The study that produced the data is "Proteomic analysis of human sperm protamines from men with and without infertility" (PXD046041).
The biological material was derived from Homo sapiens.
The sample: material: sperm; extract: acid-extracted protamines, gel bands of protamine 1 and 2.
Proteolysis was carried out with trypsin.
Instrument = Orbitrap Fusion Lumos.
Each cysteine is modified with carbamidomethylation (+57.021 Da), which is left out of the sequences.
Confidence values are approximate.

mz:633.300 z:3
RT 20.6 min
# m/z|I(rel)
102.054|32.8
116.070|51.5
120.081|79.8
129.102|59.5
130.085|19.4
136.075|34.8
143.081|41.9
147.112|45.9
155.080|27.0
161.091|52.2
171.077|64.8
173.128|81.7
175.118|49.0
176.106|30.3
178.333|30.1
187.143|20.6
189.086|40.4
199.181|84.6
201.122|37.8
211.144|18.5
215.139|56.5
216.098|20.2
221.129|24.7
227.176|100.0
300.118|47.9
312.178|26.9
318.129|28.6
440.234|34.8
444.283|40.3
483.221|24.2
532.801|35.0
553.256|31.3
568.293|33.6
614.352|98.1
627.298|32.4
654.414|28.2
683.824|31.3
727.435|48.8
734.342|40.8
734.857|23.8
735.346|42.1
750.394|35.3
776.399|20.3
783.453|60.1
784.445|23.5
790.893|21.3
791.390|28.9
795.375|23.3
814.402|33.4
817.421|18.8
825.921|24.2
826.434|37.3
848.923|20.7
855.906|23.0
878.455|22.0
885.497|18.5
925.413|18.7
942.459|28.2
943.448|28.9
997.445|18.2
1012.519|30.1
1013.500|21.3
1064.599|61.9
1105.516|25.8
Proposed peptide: STELTNFYQM[Oxidation]VQQHR
Estimated confidence: 99%
PTMs: oxidation on M10; Molecular formula: C81H124N24O27S; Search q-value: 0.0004; Protein: Ciliary microtubule inner protein 2C (CIMIP2C, A6NJV1); Taxon: Homo sapiens; Residues whose order the peaks leave open: S1-T2, N6-F7, M10-V11
Ion assignments: Imm-E at 102.054 | Imm-F at 120.081 | Imm-Y at 136.075 | a2 at 161.091 | b2-H2O at 171.077 | y1 at 175.118 | b2 at 189.086 | b3-H2O at 300.118 | y2 at 312.178 | b3 at 318.129 | y3 at 440.234 | y8 2+ at 553.256 | y4 at 568.293 | parent-H2O 3+ at 627.298 | y10 2+ at 683.824 | y11 2+ at 734.342 | y6-CH4SO at 750.394 | y12 2+ at 790.893 | y12 2+ iso1 at 791.390 | y6 at 814.402 | y7-CH4SO at 878.455 | y7-NH3 at 925.413 | y7 at 942.459 | y8 at 1105.516